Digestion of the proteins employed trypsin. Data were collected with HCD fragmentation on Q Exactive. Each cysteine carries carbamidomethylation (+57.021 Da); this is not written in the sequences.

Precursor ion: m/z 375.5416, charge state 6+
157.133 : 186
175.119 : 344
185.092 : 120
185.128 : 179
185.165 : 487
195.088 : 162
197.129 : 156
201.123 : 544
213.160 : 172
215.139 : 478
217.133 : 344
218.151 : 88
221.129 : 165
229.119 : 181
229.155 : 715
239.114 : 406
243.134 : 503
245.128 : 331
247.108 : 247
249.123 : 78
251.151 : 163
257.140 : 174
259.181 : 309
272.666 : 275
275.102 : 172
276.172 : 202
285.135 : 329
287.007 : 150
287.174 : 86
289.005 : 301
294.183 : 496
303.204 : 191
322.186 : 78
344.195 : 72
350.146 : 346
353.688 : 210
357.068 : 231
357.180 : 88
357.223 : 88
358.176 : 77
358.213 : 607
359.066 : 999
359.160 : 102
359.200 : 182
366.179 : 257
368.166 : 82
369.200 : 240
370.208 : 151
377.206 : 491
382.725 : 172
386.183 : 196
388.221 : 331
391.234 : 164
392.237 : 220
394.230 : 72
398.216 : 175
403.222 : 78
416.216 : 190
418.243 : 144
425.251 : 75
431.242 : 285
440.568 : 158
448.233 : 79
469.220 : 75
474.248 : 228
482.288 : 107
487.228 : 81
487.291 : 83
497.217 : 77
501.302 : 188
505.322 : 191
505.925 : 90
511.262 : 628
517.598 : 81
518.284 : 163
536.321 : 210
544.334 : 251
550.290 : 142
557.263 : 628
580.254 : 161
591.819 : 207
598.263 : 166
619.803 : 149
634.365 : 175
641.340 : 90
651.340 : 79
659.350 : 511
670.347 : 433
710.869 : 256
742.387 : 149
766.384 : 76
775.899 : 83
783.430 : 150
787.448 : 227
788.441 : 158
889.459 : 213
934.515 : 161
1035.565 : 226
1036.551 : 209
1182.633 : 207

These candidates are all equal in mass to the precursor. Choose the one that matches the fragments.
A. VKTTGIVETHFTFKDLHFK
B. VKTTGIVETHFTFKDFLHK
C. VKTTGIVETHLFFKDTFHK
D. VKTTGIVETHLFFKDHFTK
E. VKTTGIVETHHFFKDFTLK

It is A, VKTTGIVETHFTFKDLHFK. How many b and y ions does each candidate match? 17 for A, 15 for B, 9 for C, 8 for D and 8 for E.

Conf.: 99%
Peak labels:
ion	m/z
y5	659.350
y2	294.183
y3	431.242
y4++	272.666
y11++	710.869
y4	544.334
y11+++	474.248
y6	787.448
y8	1035.565
y9++	591.819
y9	1182.633
y2-H2O	276.172
y8++	518.284
y7	934.515
y10+++	440.568
y13+++	550.290
y5-H2O	641.340
b5	487.291
y10-H2O++	651.340
y12-H2O++	766.384
y6++	394.230